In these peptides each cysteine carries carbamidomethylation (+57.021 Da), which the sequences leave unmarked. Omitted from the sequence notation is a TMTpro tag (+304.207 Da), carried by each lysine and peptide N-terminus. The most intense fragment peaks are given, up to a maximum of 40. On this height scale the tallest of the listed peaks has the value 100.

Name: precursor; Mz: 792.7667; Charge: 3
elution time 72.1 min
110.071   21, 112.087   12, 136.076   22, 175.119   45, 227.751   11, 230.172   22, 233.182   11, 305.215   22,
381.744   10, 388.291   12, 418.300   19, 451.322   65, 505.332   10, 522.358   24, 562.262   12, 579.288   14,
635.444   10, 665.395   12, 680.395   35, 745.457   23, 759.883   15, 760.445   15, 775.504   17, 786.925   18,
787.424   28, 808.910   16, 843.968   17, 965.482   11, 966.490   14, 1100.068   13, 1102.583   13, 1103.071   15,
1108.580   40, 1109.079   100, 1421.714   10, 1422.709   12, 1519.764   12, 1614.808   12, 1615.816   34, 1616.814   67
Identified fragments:
m/z 112.087: immonium R-NH3
m/z 136.076: immonium Y
m/z 175.119: y1
m/z 305.215: whole tag
m/z 381.744: b4^2
m/z 418.300: b1
m/z 505.332: b2
m/z 562.262: y5-NH3
m/z 579.288: y5
m/z 745.457: b4-NH3
m/z 965.482: y8
m/z 1614.808: y14
Candidate: LSTRPPPNMICLLGPSYR (0.90)
Mods: only the fixed ones; Theoretical neutral mass: 2375.2778 Da; Matched intensity: 24%; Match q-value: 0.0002; Protein: Bromodomain-containing protein 7 (BRD7, Q9NPI1); Location: 564-581; Species: Homo sapiens; Neutral mass: 2375.278 Da; Residues whose order the peaks leave open: T3-R4, P5-I10, C11-L13, G14-Y17

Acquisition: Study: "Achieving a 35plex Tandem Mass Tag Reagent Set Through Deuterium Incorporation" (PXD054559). Species sampled: Homo sapiens. Sample details: material: cells. Proteins were cut into peptides with trypsin. Ions fragmented via HCD.